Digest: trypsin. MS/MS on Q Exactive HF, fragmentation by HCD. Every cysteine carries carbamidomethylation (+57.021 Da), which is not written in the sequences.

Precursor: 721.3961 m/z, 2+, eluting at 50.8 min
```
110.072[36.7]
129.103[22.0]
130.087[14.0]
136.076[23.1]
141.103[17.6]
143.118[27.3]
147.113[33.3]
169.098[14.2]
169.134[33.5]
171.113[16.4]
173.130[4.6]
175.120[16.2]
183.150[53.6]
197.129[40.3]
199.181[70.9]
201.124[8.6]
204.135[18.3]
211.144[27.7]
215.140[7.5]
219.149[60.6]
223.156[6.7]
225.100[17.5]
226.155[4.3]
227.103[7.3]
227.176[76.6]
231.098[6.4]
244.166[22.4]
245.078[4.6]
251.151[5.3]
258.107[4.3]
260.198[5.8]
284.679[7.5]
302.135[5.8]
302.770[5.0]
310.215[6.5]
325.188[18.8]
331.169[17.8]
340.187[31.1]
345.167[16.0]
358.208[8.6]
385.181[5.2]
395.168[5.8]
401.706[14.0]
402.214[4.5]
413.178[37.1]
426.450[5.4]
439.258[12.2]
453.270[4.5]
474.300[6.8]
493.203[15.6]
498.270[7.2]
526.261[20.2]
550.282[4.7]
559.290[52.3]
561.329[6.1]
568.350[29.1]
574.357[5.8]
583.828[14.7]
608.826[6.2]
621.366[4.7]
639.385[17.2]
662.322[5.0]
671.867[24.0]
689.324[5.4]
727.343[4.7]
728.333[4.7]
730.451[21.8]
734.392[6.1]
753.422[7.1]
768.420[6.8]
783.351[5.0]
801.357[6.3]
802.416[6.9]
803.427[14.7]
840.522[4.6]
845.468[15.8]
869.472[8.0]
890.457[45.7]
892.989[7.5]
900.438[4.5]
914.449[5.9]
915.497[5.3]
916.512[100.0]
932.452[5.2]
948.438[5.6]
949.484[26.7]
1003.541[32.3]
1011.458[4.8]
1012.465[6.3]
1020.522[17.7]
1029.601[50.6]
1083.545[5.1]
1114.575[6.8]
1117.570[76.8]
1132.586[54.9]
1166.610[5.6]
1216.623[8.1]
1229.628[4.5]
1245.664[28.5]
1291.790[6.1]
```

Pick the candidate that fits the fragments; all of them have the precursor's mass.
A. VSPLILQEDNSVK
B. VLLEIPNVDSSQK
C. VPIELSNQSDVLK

C. Matched b and y fragment ions: 3 for A, 3 for B and 16 for C.

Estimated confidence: almost certain, 99%
Peak assignments:
147.113 y1
260.198 y2
474.300 y4
561.329 y5
803.427 y7
402.214 y7^2
890.457 y8
1003.541 y9
1132.586 y10
1245.664 y11
671.867 y12^2
197.129 b2
310.215 b3
439.258 b4
753.422 b7
1083.545 b10
129.103 y1-H2O
130.087 y1-NH3
1114.575 y10-H2O
621.366 b6-H2O
169.134 a2
302.135 SDV internal
340.187 PIE internal
453.270 PIEL internal